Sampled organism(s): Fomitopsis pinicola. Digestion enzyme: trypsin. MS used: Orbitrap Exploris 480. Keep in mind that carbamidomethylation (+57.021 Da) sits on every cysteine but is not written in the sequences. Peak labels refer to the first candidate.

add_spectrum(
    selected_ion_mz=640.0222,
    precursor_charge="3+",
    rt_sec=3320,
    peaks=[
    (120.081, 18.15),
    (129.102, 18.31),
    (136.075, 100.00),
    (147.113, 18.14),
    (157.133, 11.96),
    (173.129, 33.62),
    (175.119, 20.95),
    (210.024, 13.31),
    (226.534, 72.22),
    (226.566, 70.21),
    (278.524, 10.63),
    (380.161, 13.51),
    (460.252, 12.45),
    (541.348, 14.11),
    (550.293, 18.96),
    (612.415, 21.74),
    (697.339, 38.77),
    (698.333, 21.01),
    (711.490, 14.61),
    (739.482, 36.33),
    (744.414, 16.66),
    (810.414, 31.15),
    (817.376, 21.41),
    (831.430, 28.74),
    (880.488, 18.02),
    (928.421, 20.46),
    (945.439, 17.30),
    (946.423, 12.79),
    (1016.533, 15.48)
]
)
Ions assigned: 175.119 [y1 +R], 744.414 [y6], 831.430 [y7 +S], 541.348 [b5], 739.482 [b7 +VV], 711.490 [a7], 136.075 [immonium Y]
Best match: TRLIGVVYNASNNELVR
ID confidence: 0.90
Formula: C83H140N26O26
Theoretical neutral mass: 1917.0432 Da
Share of listed intensity explained: 30%
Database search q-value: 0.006
Neutral mass: 1917.045 Da
Order not fixed by the main ion series: T1-G5, Y8-A10, N12-V16
Further peaks fit a co-eluting peptide: HLDLAM(+15.99)IYQNQDEVGR (3+, m/z 639.98): 460.252 [y4], 697.339 [b6], 810.414 [b7], 817.376 [y7], 945.439 [y8]